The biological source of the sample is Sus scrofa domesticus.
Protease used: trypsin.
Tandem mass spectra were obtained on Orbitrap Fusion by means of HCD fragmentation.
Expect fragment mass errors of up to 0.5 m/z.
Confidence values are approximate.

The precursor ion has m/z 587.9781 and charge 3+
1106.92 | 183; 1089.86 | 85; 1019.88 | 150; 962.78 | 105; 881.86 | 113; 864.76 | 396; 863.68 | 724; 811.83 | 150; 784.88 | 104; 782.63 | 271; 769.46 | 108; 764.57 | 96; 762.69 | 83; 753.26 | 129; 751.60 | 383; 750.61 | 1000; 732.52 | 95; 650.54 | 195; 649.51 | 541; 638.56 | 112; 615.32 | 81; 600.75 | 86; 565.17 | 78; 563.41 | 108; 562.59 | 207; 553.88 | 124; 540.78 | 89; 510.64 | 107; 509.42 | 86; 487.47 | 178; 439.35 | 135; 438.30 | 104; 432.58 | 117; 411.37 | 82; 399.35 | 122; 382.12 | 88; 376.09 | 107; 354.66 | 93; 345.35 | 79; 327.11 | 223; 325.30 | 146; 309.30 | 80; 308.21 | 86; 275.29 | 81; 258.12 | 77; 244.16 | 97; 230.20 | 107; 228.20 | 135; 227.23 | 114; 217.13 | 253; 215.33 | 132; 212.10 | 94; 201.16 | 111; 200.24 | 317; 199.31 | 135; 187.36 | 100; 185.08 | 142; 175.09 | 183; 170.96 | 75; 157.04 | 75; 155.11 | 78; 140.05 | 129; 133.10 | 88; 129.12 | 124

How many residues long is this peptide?
Residues: 16.

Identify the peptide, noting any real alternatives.
QTLLAESGVLTSYSHR [99%]

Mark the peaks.
157.04 -> y2^2+ | 200.24 -> y3^2+ | 230.20 -> b2 | 376.09 -> y6^2+ | 399.35 -> y3 | 432.58 -> y7^2+ | 510.64 -> y9^2+ | 553.88 -> y10^2+ | 562.59 -> y4 | 638.56 -> b6-H2O | 649.51 -> y5 | 650.54 -> y5 isotope | 732.52 -> y6-H2O | 750.61 -> y6 | 751.60 -> y6 isotope | 782.63 -> b8-H2O | 863.68 -> y7 | 864.76 -> y7 isotope | 962.78 -> y8 | 1019.88 -> y9 | 1106.92 -> y10

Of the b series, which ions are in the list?
b2.

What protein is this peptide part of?
Transmembrane channel-like protein (TMC4, F1RNH1), residues 270 to 285 (not unique: other genes encoding it, 2).